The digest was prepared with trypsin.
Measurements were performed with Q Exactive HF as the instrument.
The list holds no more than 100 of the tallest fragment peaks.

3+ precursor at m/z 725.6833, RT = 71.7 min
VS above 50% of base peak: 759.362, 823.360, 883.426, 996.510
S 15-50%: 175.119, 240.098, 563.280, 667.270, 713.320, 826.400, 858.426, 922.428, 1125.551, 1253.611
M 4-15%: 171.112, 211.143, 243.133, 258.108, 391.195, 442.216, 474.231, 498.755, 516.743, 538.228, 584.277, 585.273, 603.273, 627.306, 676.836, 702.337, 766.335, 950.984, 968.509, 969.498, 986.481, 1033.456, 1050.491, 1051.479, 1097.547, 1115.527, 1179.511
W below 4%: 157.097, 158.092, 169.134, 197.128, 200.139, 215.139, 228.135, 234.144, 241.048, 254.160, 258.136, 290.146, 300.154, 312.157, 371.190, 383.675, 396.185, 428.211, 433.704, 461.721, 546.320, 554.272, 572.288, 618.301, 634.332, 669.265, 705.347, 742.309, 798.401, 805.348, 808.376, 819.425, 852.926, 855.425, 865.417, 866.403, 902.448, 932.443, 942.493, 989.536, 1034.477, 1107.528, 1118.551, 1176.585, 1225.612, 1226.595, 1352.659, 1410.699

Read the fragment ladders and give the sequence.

The precursor at m/z 725.6833 with charge 3+ has a neutral mass of 2174.028 Da.

y series from the C-terminal end, starting value H2O + H+ (19.018):
y1 175.119: +156.101 = R
y2 290.146: +115.027 = D
y3 391.195: +101.049 = T
y4 538.228: +147.033 = M(+15.99)
y5 667.270: +129.042 = E
y6 766.335: +99.065 = V
y7 823.360: +57.025 = G
y8 922.428: +99.068 = V
y9 1050.491: +128.063 = Q
What is left from the last y ion to MH+: 1124.54 = unidentified residues

The b ladder begins at 1.007 (a proton) and is read from the N-terminus:
b2 254.160: +253.153 = possibly P + R
b? 584.277: +330.117 = unidentified residues
b? 713.320: +129.043 = E
b? 826.400: +113.080 = L/I
b? 883.426: +57.026 = G
b? 996.510: +113.084 = L/I
b? 1125.551: +129.041 = E
b? 1253.611: +128.060 = Q

Reading, N- to C-terminus: <253.153><330.117>ELGLEQVGVEM[+15.9949]TDR (unresolved stretches are given as masses). Leu and Ile weigh the same, so both are written L.

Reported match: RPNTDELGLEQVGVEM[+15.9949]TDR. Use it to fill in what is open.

253.153 Da is RP, whose residues add up to 253.154.
330.117 Da is NTD, whose residues add up to 330.118.
Whole peptide: calculated 2174.027 Da, measured 2174.028.

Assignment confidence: secure
Fragment ions: 157.097 internal-VG, 158.092 y1-NH3, 171.112 internal-LG, 175.119 y1, 200.139 internal-QV-CO, 215.139 internal-EL-CO, 228.135 internal-QV, 240.098 internal-EQ-H2O, 243.133 internal-EL, 254.160 b2, 258.108 internal-EQ, 290.146 y2, 300.154 internal-ELG, 371.190 internal-LEQ, 383.675 y6++, 391.195 y3, 428.211 internal-GLEQ, 433.704 b8-NH3++, 442.216 b8++, 461.721 y8++, 474.231 y4-CH4SO, 498.755 b9++, 516.743 y9-H2O++, 538.228 y4, 554.272 b10-H2O++, 563.280 b10++, 584.277 b5, 603.273 y5-CH4SO, 618.301 b11-H2O++, 627.306 b11++, 667.270 y5, 676.836 b12++, 702.337 y6-CH4SO, 705.347 b13++, 713.320 b6, 759.362 y7-CH4SO, 766.335 y6, 805.348 y7-H2O, 823.360 y7, 826.400 b7, 855.425 a8, 858.426 y8-CH4SO, 865.417 b8-H2O, 866.403 b8-NH3, 883.426 b8, 922.428 y8, 968.509 a9, 996.510 b9, 1033.456 y9-NH3, 1050.491 y9, 1107.528 b10-H2O, 1115.527 y10-CH4SO, 1125.551 b10, 1179.511 y10, 1225.612 a11, 1253.611 b11, 1352.659 b12